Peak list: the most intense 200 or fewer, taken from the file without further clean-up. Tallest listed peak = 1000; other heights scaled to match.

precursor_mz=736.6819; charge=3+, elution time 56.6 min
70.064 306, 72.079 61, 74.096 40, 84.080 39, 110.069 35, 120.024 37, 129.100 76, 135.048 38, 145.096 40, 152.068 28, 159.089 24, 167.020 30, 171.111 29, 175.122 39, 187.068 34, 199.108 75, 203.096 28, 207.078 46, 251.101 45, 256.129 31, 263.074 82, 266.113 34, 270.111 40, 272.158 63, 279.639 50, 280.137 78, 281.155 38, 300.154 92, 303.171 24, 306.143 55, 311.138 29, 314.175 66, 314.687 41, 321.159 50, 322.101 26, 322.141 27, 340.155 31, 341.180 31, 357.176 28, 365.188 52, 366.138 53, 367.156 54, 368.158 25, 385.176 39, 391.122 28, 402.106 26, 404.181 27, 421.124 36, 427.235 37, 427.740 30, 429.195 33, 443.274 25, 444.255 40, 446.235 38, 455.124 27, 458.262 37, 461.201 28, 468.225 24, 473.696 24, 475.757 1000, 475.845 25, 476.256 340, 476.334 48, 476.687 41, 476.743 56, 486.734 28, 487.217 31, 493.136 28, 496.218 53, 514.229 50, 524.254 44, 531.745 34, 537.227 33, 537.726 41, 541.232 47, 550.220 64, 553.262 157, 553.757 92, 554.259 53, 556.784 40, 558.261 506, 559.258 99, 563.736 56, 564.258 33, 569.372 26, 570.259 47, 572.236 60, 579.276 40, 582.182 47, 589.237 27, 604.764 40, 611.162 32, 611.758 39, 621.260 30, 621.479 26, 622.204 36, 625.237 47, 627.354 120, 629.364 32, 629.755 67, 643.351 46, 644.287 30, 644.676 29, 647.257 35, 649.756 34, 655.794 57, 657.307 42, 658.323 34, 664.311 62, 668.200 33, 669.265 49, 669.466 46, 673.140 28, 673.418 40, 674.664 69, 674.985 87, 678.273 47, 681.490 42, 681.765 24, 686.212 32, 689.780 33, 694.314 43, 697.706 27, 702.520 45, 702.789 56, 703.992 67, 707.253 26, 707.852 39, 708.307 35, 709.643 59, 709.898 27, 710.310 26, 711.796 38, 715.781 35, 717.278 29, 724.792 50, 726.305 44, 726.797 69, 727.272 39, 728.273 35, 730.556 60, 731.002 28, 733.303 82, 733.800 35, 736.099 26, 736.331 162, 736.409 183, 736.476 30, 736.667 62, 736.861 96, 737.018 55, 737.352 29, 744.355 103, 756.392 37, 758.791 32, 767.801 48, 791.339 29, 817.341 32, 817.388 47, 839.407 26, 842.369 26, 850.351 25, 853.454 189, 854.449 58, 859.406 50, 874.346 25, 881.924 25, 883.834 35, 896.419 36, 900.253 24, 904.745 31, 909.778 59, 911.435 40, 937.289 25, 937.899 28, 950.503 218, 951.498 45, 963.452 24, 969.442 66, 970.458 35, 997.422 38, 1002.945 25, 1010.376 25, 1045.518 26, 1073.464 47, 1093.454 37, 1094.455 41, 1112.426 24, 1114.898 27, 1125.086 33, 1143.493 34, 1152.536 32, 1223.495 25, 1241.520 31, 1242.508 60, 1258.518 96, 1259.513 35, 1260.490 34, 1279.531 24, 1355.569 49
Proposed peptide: EGPTFGHLGC(+57.02)SDPPEPNQLR - 0.90
PTMs: carbamidomethylation on C10
Precursor error: +7.8 ppm
Share of listed intensity explained: 29%
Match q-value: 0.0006
Observed mass: 2207.024 Da
Interpreted peaks: 475.76 -> y8²⁺, 476.26 -> y8²⁺ isotope, 70.06 -> imm. P, 950.50 -> y8, 853.45 -> y7, 627.35 -> y5, 1258.52 -> b12, 629.76 -> b12²⁺, 854.45 -> y7 isotope, 306.14 -> internal-TFG, 367.16 -> b4-H2O, 514.23 -> b5-H2O, 1355.57 -> b13, 175.12 -> y1, 385.18 -> b4, 427.24 -> y7²⁺, 756.39 -> y6, 896.42 -> b9, 1259.51 -> b12 isotope, 110.07 -> imm. H, 708.31 -> b7-H2O, 1143.49 -> b11, 187.07 -> b2, 266.11 -> b3-H2O, 256.13 -> a3, 427.74 -> y7²⁺ isotope, 791.34 -> b15²⁺, 357.18 -> a4, 731.00 -> prec-NH3³⁺, 839.41 -> b8, 368.16 -> b4-H2O isotope

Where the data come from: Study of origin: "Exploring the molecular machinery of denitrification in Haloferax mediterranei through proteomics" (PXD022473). The sample material stems from Haloferax mediterranei ATCC 33500. Sample conditions: strain: R-4 (ATCC 33500); material: membrane fraction (detergent micelles); genotype: wild type; treatment: anaerobic with 50 mM nitrate (denitrifying); time: 6 days anaerobic incubation; medium: 20% salt water with 0.5% yeast extract; extract: Triton X-100 solubilised membrane proteins; method: reversed-phase peptide LC, positive ESI QTOF, Auto MS/MS. Digestion of the proteins employed trypsin. Fragmented using CID.